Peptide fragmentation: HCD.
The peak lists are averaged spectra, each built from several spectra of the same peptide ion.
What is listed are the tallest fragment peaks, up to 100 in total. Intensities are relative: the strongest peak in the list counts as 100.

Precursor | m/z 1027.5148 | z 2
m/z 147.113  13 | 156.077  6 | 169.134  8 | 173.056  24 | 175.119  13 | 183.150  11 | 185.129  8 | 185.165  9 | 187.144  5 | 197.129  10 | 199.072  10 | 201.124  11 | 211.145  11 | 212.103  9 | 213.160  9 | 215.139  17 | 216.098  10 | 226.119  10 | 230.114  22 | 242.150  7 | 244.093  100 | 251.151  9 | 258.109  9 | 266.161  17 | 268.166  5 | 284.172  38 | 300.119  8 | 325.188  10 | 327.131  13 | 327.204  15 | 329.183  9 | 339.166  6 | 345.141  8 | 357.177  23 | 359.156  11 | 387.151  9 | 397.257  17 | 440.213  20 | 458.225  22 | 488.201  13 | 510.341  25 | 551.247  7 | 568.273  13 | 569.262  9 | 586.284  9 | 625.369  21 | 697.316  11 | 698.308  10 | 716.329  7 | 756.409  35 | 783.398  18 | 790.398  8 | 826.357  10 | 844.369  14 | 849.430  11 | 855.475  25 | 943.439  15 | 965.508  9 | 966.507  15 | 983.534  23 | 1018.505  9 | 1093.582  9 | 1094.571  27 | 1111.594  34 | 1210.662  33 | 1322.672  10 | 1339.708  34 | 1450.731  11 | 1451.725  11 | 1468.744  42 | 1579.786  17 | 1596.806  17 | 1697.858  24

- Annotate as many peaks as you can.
  244.093 -> b3 | 1468.744 -> y12 | 284.172 -> y2 | 756.409 -> y6 | 1111.594 -> y9 | 1339.708 -> y11 | 1210.662 -> y10 | 1094.571 -> y9-NH3 | 855.475 -> y7 | 510.341 -> y4 | 173.056 -> b2 | 1697.858 -> y14 | 983.534 -> y8 | 357.177 -> b4 | 458.225 -> b5 | 230.114 -> internal-TQ | 625.369 -> y5 | 440.213 -> b5-H2O | 397.257 -> y3 | 1596.806 -> y13 | 266.161 -> y2-H2O | 1579.786 -> y13-NH3 | 215.139 -> internal-LT | 943.439 -> b9 | 966.507 -> y8-NH3 | 844.369 -> b8 | 147.113 -> y1 | 488.201 -> internal-TQEE | 568.273 -> b6-H2O | 1451.725 -> y12-NH3 | 359.156 -> internal-TQE | 697.316 -> b7-H2O | 849.430 -> y14^2 | 1450.731 -> y12-H2O | 197.129 -> internal-LT-H2O | 826.357 -> b8-H2O | 1322.672 -> y11-NH3 | 216.098 -> a3 | 698.308 -> b7-H2O+i | 1093.582 -> y9-H2O | 1018.505 -> parent-H2O^2 | 251.151 -> internal-LH | 569.262 -> b6-NH3 | 258.109 -> internal-QE | 586.284 -> b6 | 387.151 -> internal-QEE | 329.183 -> a4 | 212.103 -> internal-TQ-H2O | 790.398 -> y13-NH3^2 | 185.129 -> internal-AL | 242.150 -> internal-GAL | 339.166 -> b4-H2O | 187.144 -> internal-LT-CO

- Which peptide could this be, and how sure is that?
  - DGALTQEEVQQVMDLLHK (secure)

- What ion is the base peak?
  m/z 244.093: b3, the first 3 residues (DGA), charge 1+.

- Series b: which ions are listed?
  b2, b3, b4, b5, b6, b8 and b9.